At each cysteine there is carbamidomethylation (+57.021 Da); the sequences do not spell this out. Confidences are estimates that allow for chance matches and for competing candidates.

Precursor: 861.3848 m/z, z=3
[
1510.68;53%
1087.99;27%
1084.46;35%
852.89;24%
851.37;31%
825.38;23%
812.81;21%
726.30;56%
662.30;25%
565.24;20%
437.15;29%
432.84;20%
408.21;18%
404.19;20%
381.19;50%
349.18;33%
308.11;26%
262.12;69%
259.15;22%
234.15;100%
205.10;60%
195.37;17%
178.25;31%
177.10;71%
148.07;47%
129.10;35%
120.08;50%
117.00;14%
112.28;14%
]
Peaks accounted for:
| m/z | ion |
|---|---|
| 234.15 | y2 +SK |
| 349.18 | y3 +N[+0.9840] |
| 726.30 | y6 +TEM[+15.9949] |
| 825.38 | y7 +V |
| 1510.68 | y14 |
| 205.10 | b2 +GF |
| 262.12 | b3 +G |
| 129.10 | y1-H2O |
| 662.30 | y6-CH4SO |
| 177.10 | a2 |
| 308.11 | internal CF |
| 437.15 | internal CFE |
| 565.24 | internal CFEK |
| 120.08 | imm. F |
Suggested sequence: GFGFVCFEKPEEATSAVTEM[+15.9949]N[+0.9840]SK (probable)
Modified residues: oxidation on M20 and deamidation on N21 | Error: -1.0 ppm | Intensity explained: 63% | Cleavages seen: 7 of 22 | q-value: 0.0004 | Neutral mass: 2581.133 Da | Stretches of unproven order: G1-F2, F4-K9, P10-A16, T18-M20, S22-K23

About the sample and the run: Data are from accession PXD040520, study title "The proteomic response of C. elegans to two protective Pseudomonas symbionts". The biological material was derived from Caenorhabditis elegans. Sample conditions: material: whole body; genotype: wild type; treatment: Pseudomonas lurida MYb11; time: 12 h post L4 (young adult); medium: peptone-free medium plates. Proteins were proteolysed with trypsin. The instrument in this experiment was Orbitrap Fusion Lumos; ions were fragmented by HCD.